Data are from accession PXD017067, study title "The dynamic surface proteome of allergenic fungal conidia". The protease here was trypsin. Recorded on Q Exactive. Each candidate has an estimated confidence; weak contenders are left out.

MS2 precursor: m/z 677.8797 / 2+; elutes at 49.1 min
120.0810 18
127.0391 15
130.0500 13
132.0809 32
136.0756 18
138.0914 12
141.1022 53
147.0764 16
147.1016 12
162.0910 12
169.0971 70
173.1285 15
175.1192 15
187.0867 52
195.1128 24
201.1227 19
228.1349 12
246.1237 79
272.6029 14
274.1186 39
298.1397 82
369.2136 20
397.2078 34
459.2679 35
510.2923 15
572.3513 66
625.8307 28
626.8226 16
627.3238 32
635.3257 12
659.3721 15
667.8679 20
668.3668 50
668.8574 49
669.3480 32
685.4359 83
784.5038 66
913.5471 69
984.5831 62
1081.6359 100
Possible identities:
1. SWPAEVLLNLGR - near certain
Chemical formula: C62H99N17O17
Theoretical neutral mass: 1353.7405 Da
Precursor error: +3.2 ppm
Intensity explained: 62%
Order taken from the database: S1-W2, N9-G11
Annotation: 141.1022 (int. PA-CO); 169.0971 (int. PA); 175.1192 (y1); 228.1349 (int. LN); 246.1237 (a2); 274.1186 (b2); 298.1397 (int. PAE); 397.2078 (int. PAEV); 459.2679 (y4); 510.2923 (int. PAEVL); 572.3513 (y5); 685.4359 (y6); 784.5038 (y7); 913.5471 (y8); 984.5831 (y9); 1081.6359 (y10)